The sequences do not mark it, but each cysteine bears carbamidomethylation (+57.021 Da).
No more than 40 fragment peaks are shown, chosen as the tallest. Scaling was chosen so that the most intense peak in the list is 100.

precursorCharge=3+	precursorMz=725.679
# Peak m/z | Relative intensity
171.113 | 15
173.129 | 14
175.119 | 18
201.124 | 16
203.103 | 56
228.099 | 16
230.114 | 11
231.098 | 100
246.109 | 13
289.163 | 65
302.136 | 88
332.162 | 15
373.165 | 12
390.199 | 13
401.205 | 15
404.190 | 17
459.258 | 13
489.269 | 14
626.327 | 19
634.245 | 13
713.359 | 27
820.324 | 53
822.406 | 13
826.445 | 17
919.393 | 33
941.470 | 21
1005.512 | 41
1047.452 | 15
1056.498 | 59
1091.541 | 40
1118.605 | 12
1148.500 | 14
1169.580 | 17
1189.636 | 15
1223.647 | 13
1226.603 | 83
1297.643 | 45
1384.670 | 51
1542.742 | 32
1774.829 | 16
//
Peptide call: TEAVMTSASAGIDDLSHVQDK
Chance of being right: 0.99
Modifications: none | Chemical formula: C89H147N25O36S | Calculated mass: 2174.0161 Da | Intensity explained: 68% | Backbone bonds with an ion: 16 of 20 | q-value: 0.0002 | Protein match: ATP-binding protein (SRIMR7_11490, A0ABY3YXI4) | Organism: Streptomyces rimosus | Measured neutral mass: 2174.015 Da | Stretches of unproven order: T1-E2, S7-A8, Q19-K21
Labelled peaks:
171.113  internal AV
173.129  internal LS-CO
201.124  internal LS
203.103  a2+
228.099  internal SAS-H2O
230.114  internal ASA
231.098  b2+
246.109  internal SAS
302.136  b3+
332.162  internal VMT
390.199  y3+
401.205  b4+
489.269  y4+
626.327  y5+
713.359  y6+
822.406  y16++
826.445  y7+
941.470  y8+
1056.498  y9+
1169.580  y10+
1226.603  y11+
1297.643  y12+
1384.670  y13+
1542.742  y15+
1774.829  y17+

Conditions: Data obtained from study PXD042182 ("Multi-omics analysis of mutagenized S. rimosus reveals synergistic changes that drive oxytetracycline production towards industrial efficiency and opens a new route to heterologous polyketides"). Species sampled: Streptomyces rimosus subsp. rimosus. Sample details: material: cells. The protease used was trypsin. These spectra were measured on Q Exactive HF. The peak lists were processed by MaxQuant, which moves fragments of known charge to their 1+ m/z.